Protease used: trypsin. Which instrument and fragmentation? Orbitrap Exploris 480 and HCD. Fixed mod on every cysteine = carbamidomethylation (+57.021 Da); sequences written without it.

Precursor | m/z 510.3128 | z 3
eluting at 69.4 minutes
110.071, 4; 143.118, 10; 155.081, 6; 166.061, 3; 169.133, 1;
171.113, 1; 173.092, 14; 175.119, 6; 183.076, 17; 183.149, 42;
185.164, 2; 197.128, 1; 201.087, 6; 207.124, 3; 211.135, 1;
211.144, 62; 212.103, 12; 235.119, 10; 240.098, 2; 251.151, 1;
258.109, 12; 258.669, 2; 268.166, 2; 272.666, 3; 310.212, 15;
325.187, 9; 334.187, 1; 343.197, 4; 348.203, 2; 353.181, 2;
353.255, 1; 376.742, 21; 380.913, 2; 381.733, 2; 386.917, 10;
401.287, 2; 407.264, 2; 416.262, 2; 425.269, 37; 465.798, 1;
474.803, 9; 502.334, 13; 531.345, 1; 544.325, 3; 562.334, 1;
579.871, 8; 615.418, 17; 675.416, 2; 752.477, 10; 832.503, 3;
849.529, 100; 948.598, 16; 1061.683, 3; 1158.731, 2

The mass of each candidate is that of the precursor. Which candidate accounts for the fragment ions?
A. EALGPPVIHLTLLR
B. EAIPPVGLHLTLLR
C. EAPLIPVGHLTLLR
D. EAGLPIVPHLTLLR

D: EAGLPIVPHLTLLR.

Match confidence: 99%
Fragment matches: 110.071 immonium H | 143.118 int(GL-CO) | 169.133 int(VP-CO) | 171.113 int(GL) | 173.092 a2 | 175.119 y1 | 183.076 b2-H2O | 183.149 int(LP-CO) | 197.128 int(VP) | 201.087 b2 | 207.124 int(PH-CO) | 211.144 int(LP) | 235.119 int(PH) | 240.098 b3-H2O | 251.151 int(HL) | 258.109 b3 | 268.166 int(GLP) | 310.212 int(PIV) | 334.187 int(VPH) | 348.203 int(PHL) | 353.181 b4-H2O | 376.742 y6 2+ | 401.287 y3 | 407.264 int(PIVP) | 416.262 y7-H2O 2+ | 425.269 y7 2+ | 465.798 y8-H2O 2+ | 474.803 y8 2+ | 502.334 y4 | 531.345 y9 2+ | 544.325 int(PIVPH) | 562.334 int(PHLTL) | 579.871 y10 2+ | 615.418 y5 | 675.416 int(PHLTLL) | 752.477 y6 | 832.503 y7-NH3 | 849.529 y7 | 948.598 y8 | 1061.683 y9 | 1158.731 y10